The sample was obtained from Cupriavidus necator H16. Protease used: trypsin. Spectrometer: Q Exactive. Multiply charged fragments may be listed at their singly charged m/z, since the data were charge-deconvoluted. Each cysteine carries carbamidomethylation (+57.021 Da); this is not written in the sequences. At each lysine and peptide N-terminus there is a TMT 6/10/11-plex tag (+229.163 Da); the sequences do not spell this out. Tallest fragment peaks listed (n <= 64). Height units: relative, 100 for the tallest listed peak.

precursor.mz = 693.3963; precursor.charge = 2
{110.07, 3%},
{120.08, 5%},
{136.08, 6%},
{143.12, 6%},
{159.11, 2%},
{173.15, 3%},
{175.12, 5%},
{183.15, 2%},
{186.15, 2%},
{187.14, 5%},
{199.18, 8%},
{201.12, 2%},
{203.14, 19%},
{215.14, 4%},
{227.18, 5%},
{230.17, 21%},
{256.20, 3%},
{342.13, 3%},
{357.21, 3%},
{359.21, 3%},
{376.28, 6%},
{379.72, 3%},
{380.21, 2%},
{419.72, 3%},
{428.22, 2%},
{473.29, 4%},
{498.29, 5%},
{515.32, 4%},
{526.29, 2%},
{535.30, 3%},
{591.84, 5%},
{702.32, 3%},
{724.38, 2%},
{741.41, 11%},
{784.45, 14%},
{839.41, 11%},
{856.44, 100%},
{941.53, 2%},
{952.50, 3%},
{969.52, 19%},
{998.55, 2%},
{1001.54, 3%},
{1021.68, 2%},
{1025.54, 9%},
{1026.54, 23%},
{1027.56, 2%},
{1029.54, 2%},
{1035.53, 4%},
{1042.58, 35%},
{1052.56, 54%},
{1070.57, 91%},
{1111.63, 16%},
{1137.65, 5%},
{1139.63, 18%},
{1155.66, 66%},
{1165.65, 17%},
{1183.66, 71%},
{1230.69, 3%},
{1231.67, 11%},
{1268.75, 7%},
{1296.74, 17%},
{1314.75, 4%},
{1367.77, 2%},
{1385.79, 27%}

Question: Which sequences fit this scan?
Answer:
#1 ERPEDITLLA | 0.99

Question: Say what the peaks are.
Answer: {"187.14": "int. IT-CO", "199.18": "int. LL-CO", "203.14": "y2", "215.14": "int. IT", "227.18": "int. LL", "230.17": "intact tag", "342.13": "int. PED", "359.21": "b1", "419.72": "b5-H2O 2+", "498.29": "b2-NH3", "515.32": "b2", "724.38": "b4-NH3", "741.41": "b4", "839.41": "b5-NH3", "856.44": "b5", "941.53": "a6", "952.50": "b6-NH3", "969.52": "b6", "1042.58": "a7", "1052.56": "b7-H2O", "1070.57": "b7", "1155.66": "a8", "1165.65": "b8-H2O", "1183.66": "b8", "1268.75": "a9", "1296.74": "b9", "1385.79": "precursor"}

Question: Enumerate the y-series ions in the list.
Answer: y2.

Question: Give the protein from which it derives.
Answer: DNA-binding transcriptional regulator NtrC (ntrC, Q0K993), residues 309 to 318.

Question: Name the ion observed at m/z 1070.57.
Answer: mz=1070.57; ion=b7; description=the first 7 residues (ERPEDIT), charge 1+

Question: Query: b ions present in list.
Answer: b1, b2, b4, b5, b6, b7, b8 and b9.